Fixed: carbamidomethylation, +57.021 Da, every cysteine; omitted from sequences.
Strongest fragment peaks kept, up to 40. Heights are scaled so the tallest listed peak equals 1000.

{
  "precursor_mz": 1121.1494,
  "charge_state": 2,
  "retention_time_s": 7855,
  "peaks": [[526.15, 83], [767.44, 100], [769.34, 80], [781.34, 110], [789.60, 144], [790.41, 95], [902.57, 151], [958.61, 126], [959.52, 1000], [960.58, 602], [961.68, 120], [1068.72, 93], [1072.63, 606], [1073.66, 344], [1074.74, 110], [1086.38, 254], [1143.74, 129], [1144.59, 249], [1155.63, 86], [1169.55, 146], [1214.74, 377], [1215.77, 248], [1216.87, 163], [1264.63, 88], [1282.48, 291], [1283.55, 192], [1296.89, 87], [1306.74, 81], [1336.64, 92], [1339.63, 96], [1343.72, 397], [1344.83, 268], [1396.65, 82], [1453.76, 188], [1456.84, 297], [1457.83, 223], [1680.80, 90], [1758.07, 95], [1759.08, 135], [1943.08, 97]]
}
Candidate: LQELDGELEAALGLLDIILAK(+4.03)
Estimated probability: 99%
Modified residues: a SILAC label on K21; Chemical formula: C101H169[2H]4N23O33; Share of listed intensity explained: 73%; Bonds covered: 10 of 20; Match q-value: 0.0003; Taxon: Homo sapiens
What each peak is: 767.44: b7-H2O, 789.60: y7, 790.41: y7 iso1, 902.57: y8, 959.52: y9, 960.58: y9 iso1, 1072.63: y10, 1073.66: y10 iso1, 1143.74: y11, 1169.55: b11, 1214.74: y12, 1215.77: y12 iso1, 1264.63: b12-H2O, 1282.48: b12, 1283.55: b12 iso1, 1339.63: b13, 1343.72: y13, 1344.83: y13 iso1, 1456.84: y14, 1457.83: y14 iso1, 1680.80: b16, 1758.07: y17

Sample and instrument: The sample was sourced from Homo sapiens. Sample conditions: strain: RPE-1; material: cell lysate; extract: GFP nanotrap immunoprecipitation; silac channels: GFP (light), GFP-SNX3 (medium), GFP-SNX12 (heavy). The digest was prepared with trypsin. For these measurements the instrument was LTQ Orbitrap Velos and fragmentation was done by CID. Fragment tolerance: 0.5 m/z.